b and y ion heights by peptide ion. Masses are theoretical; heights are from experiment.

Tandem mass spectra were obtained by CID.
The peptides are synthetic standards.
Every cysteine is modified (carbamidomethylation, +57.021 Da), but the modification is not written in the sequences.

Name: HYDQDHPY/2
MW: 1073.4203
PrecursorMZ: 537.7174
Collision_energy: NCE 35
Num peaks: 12
182.081 3 y1
279.134 99 y2
301.130 25 b2
398.654 22 b6++
416.156 16 b3
447.180 10 b7++
469.188 1 y7++
659.242 24 b5
774.305 38 y6
796.301 100 b6
893.354 1 b7
937.369 25 y7

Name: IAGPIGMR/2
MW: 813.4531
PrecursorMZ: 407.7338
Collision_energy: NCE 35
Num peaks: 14
175.119 2 y1
185.128 29 b2
242.150 7 b3
287.163 7 y5++
306.159 1 y2
315.673 35 y6++
351.192 3 y7++
363.181 12 y3
452.287 3 b5
476.265 10 y4
573.318 14 y5
630.339 100 y6
640.349 2 b7
701.376 21 y7

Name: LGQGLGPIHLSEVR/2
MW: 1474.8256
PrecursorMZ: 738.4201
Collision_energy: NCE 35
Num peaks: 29
274.187 22 y2
299.171 3 b3
356.193 6 b4
403.230 4 y3
469.277 5 b5
475.775 3 y8++
490.262 21 y4
504.285 5 y9++
526.298 3 b6
537.309 1 b11++
560.827 6 y10++
589.338 28 y11++
601.830 1 b12++
603.346 23 y5
623.351 2 b7
651.364 2 b13++
653.367 7 y12++
681.878 24 y13++
740.405 2 y6
853.489 4 y7
873.494 13 b9
950.542 59 y8
986.578 16 b10
1007.563 100 y9
1073.610 4 b11
1120.647 9 y10
1177.669 14 y11
1202.653 22 b12
1301.721 9 b13

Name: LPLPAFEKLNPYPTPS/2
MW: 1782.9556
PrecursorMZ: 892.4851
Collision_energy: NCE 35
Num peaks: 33
304.150 2 y3
324.228 11 b3
401.203 32 y4
421.281 2 b4
492.318 3 b5
505.308 1 b9++
564.266 5 y5
573.295 3 y10++
639.386 7 b6
646.830 2 y11++
661.319 38 y6
682.348 2 y12++
692.387 11 b12++
730.875 100 y13++
740.914 5 b13++
768.429 15 b7
775.362 13 y7
787.417 44 y14++
791.437 49 b14++
835.943 25 y15++
839.964 4 b15++
896.524 2 b8
1009.608 12 b9
1016.541 17 y9
1123.651 43 b10
1145.584 19 y10
1220.704 4 b11
1292.652 17 y11
1363.689 6 y12
1383.767 85 b12
1460.742 76 y13
1573.826 7 y14
1581.868 12 b14

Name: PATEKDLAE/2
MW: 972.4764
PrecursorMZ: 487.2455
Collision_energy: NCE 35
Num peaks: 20
148.060 22 y1
169.097 25 b2
219.098 15 y2
270.145 7 b3
321.658 2 b6++
332.182 3 y3
378.200 4 b7++
399.187 42 b4
403.201 3 y7++
413.719 35 b8++
438.719 1 y8++
447.209 2 y4
527.282 7 b5
575.304 13 y5
642.309 6 b6
704.346 15 y6
755.393 22 b7
805.394 100 y7
826.430 60 b8
876.431 23 y8

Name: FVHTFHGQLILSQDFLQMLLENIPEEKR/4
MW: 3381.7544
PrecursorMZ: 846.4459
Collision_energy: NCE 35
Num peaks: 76
303.214 1 y2
329.680 1 y5++
384.203 2 b3
385.193 2 b6++
386.222 1 y6++
413.703 2 b7++
443.243 2 y7++
457.915 1 y11+++
477.733 17 b8++
485.251 2 b4
534.275 23 b9++
541.947 1 b14+++
561.299 1 y4
564.306 2 y9++
587.319 2 y14+++
590.817 32 b10++
620.848 2 y10++
625.661 2 y15+++
628.665 1 b16+++
632.319 2 b5
647.359 20 b11++
658.352 15 y5
668.347 2 y16+++
671.351 1 b17+++
686.369 4 y11++
690.875 5 b12++
697.358 5 y17+++
715.031 6 b18+++
735.052 6 y18+++
750.398 5 y12++
752.726 2 b19+++
754.904 3 b13++
769.378 6 b6
771.436 6 y6
772.747 2 y19+++
790.421 6 b20+++
806.940 8 y13++
810.442 6 y20+++
812.418 10 b14++
826.399 5 b7
833.435 2 b21+++
872.135 2 y22+++
880.474 15 y14++
885.479 5 y7
909.144 2 b23+++
917.821 2 y23+++
937.988 26 y15++
941.495 1 b24+++
942.494 3 b16++
954.458 6 b8
966.844 7 y24+++
984.509 2 b25+++
1000.527 12 y25+++
1002.017 17 y16++
1006.523 8 b17++
1014.521 5 y8
1027.523 3 b26+++
1045.533 100 y17++
1067.542 9 b9
1070.222 2 b27+++
1072.043 4 b18++
1079.236 2 y27+++
1102.075 89 y18++
1127.605 5 y9
1128.585 6 b19++
1158.617 25 y19++
1180.626 8 b10
1185.127 2 b20++
1215.159 4 y20++
1240.690 3 y10
1279.188 2 y21++
1293.710 3 b11
1306.670 2 b22++
1307.699 3 y22++
1363.212 2 b23++
1449.763 2 y24++

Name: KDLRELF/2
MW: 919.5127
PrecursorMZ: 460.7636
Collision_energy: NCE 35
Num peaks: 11
166.086 15 y1
244.129 6 b2
279.170 6 y2
378.224 59 b6++
396.716 9 y6++
513.314 3 b4
564.314 9 y4
642.357 9 b5
677.398 44 y5
755.441 12 b6
792.425 100 y6

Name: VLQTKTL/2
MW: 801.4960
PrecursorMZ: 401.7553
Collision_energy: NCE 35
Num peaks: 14
132.102 3 y1
213.160 41 b2
233.150 5 y2
295.679 13 y5++
336.208 3 b6++
341.218 13 b3
352.221 8 y6++
361.245 3 y3
442.266 4 b4
462.292 26 y4
570.361 5 b5
590.351 100 y5
671.409 9 b6
703.435 5 y6

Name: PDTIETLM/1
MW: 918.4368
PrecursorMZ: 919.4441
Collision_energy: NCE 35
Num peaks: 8
314.135 14 b3
427.219 18 b4
493.233 4 y4
556.261 55 b5
606.317 4 y5
657.309 43 b6
707.364 4 y6
770.393 100 b7